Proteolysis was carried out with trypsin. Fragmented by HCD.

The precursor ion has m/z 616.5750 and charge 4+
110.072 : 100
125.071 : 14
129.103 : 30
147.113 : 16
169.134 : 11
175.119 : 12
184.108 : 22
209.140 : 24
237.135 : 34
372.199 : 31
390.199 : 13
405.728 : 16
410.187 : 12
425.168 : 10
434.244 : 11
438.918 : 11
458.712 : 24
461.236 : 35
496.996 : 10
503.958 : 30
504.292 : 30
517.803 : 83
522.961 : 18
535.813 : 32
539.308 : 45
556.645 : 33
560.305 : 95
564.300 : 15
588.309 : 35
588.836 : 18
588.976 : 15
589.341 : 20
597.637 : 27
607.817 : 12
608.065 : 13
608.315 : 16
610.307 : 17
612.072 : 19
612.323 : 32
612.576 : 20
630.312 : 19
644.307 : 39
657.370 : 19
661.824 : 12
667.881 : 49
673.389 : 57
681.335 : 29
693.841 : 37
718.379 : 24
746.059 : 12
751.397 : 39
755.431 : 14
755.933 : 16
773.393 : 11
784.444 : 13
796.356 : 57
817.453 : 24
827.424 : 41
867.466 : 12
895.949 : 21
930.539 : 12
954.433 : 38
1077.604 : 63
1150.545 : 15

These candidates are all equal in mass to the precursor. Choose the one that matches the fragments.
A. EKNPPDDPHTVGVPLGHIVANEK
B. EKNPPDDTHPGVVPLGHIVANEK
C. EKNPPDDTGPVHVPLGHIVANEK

C, i.e. EKNPPDDTGPVHVPLGHIVANEK.

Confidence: almost certain, 98%
Annotation:
m/z 110.072: imm. H
m/z 129.103: y1-H2O
m/z 147.113: y1
m/z 209.140: int. VH-CO
m/z 237.135: int. VH
m/z 390.199: y3
m/z 405.728: y7^2+
m/z 425.168: int. PPDD
m/z 434.244: y8^2+
m/z 461.236: y4
m/z 503.958: y14^3+
m/z 504.292: y14^3+ isotope
m/z 522.961: y15^3+
m/z 539.308: y10^2+
m/z 556.645: y16^3+
m/z 560.305: y5
m/z 588.836: y11^2+
m/z 589.341: y11^2+ isotope
m/z 597.637: b17^3+
m/z 612.072: p-H2O^4+
m/z 612.323: p-NH3^4+
m/z 612.576: p-NH3^4+ isotope
m/z 644.307: b12^2+
m/z 657.370: y12^2+
m/z 673.389: y6
m/z 693.841: b13^2+
m/z 755.431: y14^2+
m/z 755.933: y14^2+ isotope
m/z 796.356: b7
m/z 827.424: b16^2+
m/z 867.466: y8
m/z 895.949: b17^2+
m/z 954.433: b9
m/z 1077.604: y10
m/z 1150.545: b11